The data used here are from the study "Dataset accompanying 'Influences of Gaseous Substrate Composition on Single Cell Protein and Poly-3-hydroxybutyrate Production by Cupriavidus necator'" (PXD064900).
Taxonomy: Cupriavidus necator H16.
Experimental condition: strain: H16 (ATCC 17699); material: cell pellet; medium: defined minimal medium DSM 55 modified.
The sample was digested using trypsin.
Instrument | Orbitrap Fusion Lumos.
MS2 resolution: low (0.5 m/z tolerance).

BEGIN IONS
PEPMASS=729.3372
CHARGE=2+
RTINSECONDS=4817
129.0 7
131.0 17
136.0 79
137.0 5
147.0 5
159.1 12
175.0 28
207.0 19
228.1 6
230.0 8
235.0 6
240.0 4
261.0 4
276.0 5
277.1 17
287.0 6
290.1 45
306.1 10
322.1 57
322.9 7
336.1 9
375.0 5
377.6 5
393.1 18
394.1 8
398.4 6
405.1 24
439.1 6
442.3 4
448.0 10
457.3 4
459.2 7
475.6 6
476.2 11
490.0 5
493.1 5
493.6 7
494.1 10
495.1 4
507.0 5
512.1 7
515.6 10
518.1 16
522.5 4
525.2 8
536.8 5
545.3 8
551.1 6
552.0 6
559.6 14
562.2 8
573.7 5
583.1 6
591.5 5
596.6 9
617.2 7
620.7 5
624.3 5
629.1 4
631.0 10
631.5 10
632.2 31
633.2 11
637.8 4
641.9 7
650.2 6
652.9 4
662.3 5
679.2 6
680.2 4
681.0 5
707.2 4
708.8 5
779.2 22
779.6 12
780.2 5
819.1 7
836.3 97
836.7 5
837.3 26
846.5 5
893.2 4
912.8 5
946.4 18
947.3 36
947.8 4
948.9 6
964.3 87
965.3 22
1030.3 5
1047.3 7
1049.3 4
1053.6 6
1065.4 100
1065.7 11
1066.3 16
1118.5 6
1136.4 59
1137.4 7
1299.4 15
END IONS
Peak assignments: 175.0 -> y1; 290.1 -> y2; 405.1 -> y3; 518.1 -> y4; 632.2 -> y5; 779.2 -> y6; 836.3 -> y7; 964.3 -> y8; 1065.4 -> y9; 1136.4 -> y10; 1299.4 -> y11; 650.2 -> y11²⁺; 159.1 -> b2; 322.1 -> b3; 393.1 -> b4; 494.1 -> b5; 679.2 -> b7; 946.4 -> y8-H2O; 947.3 -> y8-NH3; 1118.5 -> y10-H2O; 559.6 -> y10-H2O²⁺; 375.0 -> b4-H2O; 476.2 -> b5-H2O; 662.3 -> b7-NH3; 131.0 -> a2; 136.0 -> Y immonium; 495.1 -> b5 iso1; 633.2 -> y5 iso1; 965.3 -> y8 iso1; 1137.4 -> y10 iso1
Ranked matches: {"SAYATQGFNLDDR": "99%"}
Modifications: none
Formula: C62H92N18O23
Theoretical neutral mass: 1456.6583 Da
Matched intensity: 64%
Precursor neutral mass: 1456.660 Da